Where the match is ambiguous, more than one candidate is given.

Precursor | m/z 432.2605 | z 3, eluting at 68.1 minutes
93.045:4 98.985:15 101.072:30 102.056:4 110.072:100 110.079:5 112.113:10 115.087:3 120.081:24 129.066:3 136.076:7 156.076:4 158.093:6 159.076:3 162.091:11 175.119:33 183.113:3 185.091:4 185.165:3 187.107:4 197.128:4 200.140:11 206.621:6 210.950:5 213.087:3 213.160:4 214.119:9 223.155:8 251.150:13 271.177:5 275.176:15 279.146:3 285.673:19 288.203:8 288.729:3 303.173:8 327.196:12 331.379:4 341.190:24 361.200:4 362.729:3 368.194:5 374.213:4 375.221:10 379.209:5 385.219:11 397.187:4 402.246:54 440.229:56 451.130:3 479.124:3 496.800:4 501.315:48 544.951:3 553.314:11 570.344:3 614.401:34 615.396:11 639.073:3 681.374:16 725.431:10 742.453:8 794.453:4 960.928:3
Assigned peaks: y1 175.12 | y2 288.20 | y3 402.25 | y4 501.32 | y5 614.40 | y6 742.45 | y8^2 496.80 | b2 303.17 | b3 440.23 | b4 553.31 | b5 681.37 | b5^2 341.19 | b6 794.45 | y1-NH3 158.09 | y2-NH3 271.18 | y3-NH3 385.22 | y6-NH3 725.43 | a1 162.09 | a2 275.18 | LV-CO internal 185.17 | LV internal 213.16 | VN internal 214.12 | IH-CO internal 223.16 | IH internal 251.15 | HLQ internal 379.21 | imm Q 101.07 | imm H 110.07 | imm Y 136.08
Suggested sequence: [Delta:H(2)C(2)]-YIHLQLVNIR, 0.90
Calculated mass: 1293.7557 Da | Precursor mass error: +3.0 ppm | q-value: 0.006 | Neutral mass: 1293.760 Da

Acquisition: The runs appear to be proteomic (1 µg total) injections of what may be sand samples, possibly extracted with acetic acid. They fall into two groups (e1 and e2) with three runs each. Peptides were produced with trypsin as the protease. Fragmented by HCD.